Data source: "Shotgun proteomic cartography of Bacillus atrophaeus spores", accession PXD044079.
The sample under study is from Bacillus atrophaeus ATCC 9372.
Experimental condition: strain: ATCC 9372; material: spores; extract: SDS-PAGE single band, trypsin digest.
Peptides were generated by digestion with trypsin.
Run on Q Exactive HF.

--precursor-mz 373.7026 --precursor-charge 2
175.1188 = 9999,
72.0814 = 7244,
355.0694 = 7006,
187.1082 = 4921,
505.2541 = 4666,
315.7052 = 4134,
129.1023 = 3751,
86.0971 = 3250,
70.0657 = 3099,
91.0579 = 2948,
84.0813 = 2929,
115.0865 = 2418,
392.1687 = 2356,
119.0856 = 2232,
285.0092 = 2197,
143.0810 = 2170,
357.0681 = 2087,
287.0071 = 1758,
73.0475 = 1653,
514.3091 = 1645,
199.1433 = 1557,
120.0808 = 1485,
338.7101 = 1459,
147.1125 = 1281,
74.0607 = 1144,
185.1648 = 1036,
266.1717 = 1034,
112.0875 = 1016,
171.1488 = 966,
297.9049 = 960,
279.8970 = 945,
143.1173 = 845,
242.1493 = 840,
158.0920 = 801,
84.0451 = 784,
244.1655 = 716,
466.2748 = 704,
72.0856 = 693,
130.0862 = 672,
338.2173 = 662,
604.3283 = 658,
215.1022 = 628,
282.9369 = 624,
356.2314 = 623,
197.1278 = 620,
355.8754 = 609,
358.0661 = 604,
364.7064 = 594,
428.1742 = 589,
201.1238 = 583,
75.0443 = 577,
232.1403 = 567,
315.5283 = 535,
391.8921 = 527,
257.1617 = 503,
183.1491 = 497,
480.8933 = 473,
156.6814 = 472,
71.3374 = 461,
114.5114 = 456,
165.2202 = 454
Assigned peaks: y1 = 175.1188; y2 = 232.1403; y3 = 392.1687; y4 = 505.2541; y5 = 604.3283; b2 = 143.0810; b3 = 242.1493; y1-17 = 158.0920; a2 = 115.0865; imm(V) = 72.0814; imm(L/I) = 86.0971; imm(R-17) = 112.0875
Candidate peptides: {"AAVLC[+57.0215]GR": "confident, 99%"}
Mods: carbamidomethylation on C5
Molecular formula: C30H55N11O9S
Calculated mass: 745.3905 Da
Mass error: +0.2 ppm
Matched intensity: 35%
Bonds covered: 5 of 6
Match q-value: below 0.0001
Observed mass: 745.391 Da
Order taken from the database: none